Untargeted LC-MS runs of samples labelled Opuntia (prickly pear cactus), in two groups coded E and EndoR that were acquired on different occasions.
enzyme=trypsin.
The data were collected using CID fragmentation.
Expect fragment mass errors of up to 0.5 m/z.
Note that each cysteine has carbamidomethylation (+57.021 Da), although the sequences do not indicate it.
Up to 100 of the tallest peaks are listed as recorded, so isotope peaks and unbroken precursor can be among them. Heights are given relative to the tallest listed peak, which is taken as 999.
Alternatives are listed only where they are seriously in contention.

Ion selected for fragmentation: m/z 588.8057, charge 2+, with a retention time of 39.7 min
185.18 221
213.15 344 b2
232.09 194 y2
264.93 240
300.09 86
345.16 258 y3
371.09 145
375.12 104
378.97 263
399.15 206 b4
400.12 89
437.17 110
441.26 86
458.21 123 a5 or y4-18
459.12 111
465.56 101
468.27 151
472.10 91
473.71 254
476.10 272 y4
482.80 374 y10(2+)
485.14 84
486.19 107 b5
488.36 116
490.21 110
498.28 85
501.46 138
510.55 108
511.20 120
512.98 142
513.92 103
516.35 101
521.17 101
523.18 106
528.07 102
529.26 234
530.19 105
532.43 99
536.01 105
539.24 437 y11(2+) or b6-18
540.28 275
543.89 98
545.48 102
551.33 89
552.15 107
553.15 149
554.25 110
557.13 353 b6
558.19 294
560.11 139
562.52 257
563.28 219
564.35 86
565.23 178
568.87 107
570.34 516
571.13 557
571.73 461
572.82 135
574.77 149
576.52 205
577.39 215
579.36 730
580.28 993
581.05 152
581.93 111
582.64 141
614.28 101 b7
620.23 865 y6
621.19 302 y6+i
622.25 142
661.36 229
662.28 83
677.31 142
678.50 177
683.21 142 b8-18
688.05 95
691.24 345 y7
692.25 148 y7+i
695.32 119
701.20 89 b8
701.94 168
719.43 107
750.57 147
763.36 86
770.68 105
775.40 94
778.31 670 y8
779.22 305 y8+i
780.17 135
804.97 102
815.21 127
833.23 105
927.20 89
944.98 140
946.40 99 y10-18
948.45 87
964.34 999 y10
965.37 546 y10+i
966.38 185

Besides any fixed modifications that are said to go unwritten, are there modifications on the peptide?
None.

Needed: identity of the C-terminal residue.
Arginine (R).

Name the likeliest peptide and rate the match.
VLGESAGSMLGR (confident, 99%)

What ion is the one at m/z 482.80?
The signal at m/z 482.80 is annotated y10(2+): the last 10 residues (GESAGSMLGR), charge 2+.